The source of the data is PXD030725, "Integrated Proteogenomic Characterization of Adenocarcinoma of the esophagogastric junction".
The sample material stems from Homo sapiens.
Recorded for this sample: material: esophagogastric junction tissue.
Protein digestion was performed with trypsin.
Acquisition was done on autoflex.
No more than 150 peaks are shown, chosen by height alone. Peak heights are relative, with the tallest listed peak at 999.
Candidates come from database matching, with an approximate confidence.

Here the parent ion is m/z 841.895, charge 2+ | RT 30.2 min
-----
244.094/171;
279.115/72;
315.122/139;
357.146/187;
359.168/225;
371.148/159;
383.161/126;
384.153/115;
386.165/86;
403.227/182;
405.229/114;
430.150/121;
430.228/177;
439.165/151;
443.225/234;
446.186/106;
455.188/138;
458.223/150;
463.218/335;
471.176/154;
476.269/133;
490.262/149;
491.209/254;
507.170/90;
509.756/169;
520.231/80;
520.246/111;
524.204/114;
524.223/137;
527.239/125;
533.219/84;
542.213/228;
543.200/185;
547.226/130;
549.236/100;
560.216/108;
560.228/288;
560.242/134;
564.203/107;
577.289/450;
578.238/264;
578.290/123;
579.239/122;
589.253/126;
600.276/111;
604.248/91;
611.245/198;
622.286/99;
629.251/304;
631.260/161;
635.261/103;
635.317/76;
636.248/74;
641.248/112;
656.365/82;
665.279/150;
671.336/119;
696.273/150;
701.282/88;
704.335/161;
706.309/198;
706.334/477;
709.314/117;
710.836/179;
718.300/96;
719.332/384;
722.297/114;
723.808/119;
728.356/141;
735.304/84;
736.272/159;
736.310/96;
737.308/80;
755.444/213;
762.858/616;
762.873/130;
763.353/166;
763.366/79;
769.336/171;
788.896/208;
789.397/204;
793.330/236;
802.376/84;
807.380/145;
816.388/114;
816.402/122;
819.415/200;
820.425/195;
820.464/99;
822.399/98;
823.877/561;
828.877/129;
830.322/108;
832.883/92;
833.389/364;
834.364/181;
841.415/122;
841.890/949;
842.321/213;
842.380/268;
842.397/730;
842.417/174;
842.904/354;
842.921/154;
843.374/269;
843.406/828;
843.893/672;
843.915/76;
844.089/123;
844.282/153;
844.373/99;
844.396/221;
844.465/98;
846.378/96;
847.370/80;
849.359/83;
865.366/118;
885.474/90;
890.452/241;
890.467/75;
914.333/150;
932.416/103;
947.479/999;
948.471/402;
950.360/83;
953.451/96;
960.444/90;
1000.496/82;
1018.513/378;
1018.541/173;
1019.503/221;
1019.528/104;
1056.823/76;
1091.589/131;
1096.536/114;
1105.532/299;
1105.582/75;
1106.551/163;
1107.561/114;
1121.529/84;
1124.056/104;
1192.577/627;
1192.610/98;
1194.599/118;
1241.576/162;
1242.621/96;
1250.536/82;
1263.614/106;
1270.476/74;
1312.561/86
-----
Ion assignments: 403.23 [y3], 490.26 [y4], 491.21 [b6], 509.76 [y10++], 560.23 [b7-H2O], 577.29 [y5], 578.24 [b7], 578.29 [y5 isotope], 579.24 [b7 isotope], 665.28 [b8], 706.33 [y6], 710.84 [y15-NH3++], 718.30 [b9-H2O], 719.33 [y15++], 736.31 [b9], 737.31 [b9 isotope], 762.86 [y16++], 763.37 [y16++ isotope], 793.33 [b10], 802.38 [y7-NH3], 819.42 [y7], 820.43 [y7 isotope], 832.88 [precursor-H2O++], 833.39 [precursor-NH3++], 841.89 [precursor++], 842.40 [precursor++ isotope], 842.90 [precursor++ 2nd isotope], 890.45 [y8], 947.48 [y9], 1000.50 [y10-H2O], 1018.51 [y10], 1105.53 [y11], 1192.58 [y12], 1263.61 [y13]
First choice: ASSSSASSAGALESSLDR
Conf.: confident, 99%
Theoretical neutral mass: 1681.7755 Da
Intensity explained: 37%
Cleavages seen: 13 of 17
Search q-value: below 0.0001
Taxon: Homo sapiens
Precursor neutral mass: 1681.775 Da
Order taken from the database: A1-S2, L16-R18